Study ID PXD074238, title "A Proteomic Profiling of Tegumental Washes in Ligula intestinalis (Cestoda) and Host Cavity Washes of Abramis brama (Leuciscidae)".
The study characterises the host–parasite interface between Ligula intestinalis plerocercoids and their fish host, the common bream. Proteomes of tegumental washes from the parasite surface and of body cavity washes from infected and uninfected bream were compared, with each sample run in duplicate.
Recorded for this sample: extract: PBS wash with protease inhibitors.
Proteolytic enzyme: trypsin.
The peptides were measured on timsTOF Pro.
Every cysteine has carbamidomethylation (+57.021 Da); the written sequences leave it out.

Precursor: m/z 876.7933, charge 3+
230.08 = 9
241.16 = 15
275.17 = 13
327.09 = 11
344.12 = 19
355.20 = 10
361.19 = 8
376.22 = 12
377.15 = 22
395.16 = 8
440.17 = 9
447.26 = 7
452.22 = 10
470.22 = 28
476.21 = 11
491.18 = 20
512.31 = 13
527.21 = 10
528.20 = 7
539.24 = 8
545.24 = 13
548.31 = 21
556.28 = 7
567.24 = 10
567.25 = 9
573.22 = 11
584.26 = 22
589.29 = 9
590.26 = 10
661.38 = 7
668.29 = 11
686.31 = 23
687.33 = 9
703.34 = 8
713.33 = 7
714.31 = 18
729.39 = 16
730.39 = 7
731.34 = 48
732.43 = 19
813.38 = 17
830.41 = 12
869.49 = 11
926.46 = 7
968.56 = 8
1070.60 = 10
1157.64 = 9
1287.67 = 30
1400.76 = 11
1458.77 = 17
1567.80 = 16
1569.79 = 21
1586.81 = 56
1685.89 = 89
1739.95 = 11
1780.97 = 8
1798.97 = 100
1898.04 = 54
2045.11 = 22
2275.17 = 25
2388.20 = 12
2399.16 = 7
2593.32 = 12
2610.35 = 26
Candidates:
#1 (+27.99)-VINDNFVIVEGLMSTVHAITATQK (70%)
Peak annotations:
230.08 = 9 <int. ND>
241.16 = 15 <b2>
275.17 = 13 <y2>
327.09 = 11 <?>
344.12 = 19 <int. NDN>
355.20 = 10 <b3>
361.19 = 8 <int. NFV>
376.22 = 12 <y3>
377.15 = 22 <int. DNF>
395.16 = 8 <?>
440.17 = 9 <?>
447.26 = 7 <y4>
452.22 = 10 <b4-H2O>
470.22 = 28 <b4>
476.21 = 11 <int. DNFV>
491.18 = 20 <?>
512.31 = 13 <?>
527.21 = 10 <?>
528.20 = 7 <?>
539.24 = 8 <?>
545.24 = 13 <?>
548.31 = 21 <y5>
556.28 = 7 <?>
567.24 = 10 <b5-NH3>
567.25 = 9 <?>
573.22 = 11 <?>
584.26 = 22 <b5>
589.29 = 9 <?>
590.26 = 10 <?>
661.38 = 7 <?>
668.29 = 11 <?>
686.31 = 23 <?>
687.33 = 9 <?>
703.34 = 8 <a6>
713.33 = 7 <b6-H2O>
714.31 = 18 <b6-NH3>
729.39 = 16 <y14 2+>
730.39 = 7 <?>
731.34 = 48 <b6>
732.43 = 19 <y7>
813.38 = 17 <b7-NH3>
830.41 = 12 <b7>
869.49 = 11 <y8>
926.46 = 7 <b8-NH3>
968.56 = 8 <y9>
1070.60 = 10 <?>
1157.64 = 9 <?>
1287.67 = 30 <y12>
1400.76 = 11 <y13>
1458.77 = 17 <?>
1567.80 = 16 <?>
1569.79 = 21 <y15-NH3>
1586.81 = 56 <y15>
1685.89 = 89 <y16>
1739.95 = 11 <?>
1780.97 = 8 <y17-H2O>
1798.97 = 100 <y17>
1898.04 = 54 <y18>
2045.11 = 22 <y19>
2275.17 = 25 <?>
2388.20 = 12 <y22>
2399.16 = 7 <?>
2593.32 = 12 <?>
2610.35 = 26 <?>